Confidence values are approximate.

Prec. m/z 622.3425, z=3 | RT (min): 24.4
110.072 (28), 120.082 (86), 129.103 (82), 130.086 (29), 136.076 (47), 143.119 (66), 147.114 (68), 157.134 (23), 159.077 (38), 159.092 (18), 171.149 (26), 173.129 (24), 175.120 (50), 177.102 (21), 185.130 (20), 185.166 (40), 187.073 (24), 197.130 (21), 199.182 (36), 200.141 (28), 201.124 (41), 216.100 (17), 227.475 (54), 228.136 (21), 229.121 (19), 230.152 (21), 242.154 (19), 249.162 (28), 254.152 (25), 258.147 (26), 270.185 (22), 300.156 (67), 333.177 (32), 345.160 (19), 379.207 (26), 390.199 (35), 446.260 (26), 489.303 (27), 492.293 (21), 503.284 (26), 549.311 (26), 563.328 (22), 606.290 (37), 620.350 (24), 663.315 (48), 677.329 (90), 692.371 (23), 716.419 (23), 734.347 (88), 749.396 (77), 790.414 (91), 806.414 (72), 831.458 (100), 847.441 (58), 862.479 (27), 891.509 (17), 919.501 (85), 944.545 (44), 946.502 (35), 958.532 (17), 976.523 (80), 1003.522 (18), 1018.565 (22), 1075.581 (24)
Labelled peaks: y6 at 734.347, b10 at 919.501, y1-H2O at 129.103, b8 at 749.396, y1 at 147.114, internal EGL at 300.156, a2 at 143.119, y7 at 847.441, y5 at 663.315, y3 at 390.199, y8 at 946.502, y2 at 333.177, y1-NH3 at 130.086, imm(H) at 110.072, b9 at 862.479, b4 at 379.207, y4 at 503.284, b7 at 692.371, b11 at 1018.565, b6 at 563.328, b5 at 492.293, internal GLG at 228.136, internal IAC[+57.0215] at 345.160, y9 at 1003.522, a10 at 891.509
Match: VAHALAEGLGVIAC[+57.0215]IGE[+57.0215]K 80%

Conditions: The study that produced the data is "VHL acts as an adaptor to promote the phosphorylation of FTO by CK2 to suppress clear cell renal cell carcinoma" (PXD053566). The sample was obtained from Homo sapiens. Proteolysis was carried out with trypsin. The instrument in this experiment was Q Exactive HF; ions were fragmented by HCD.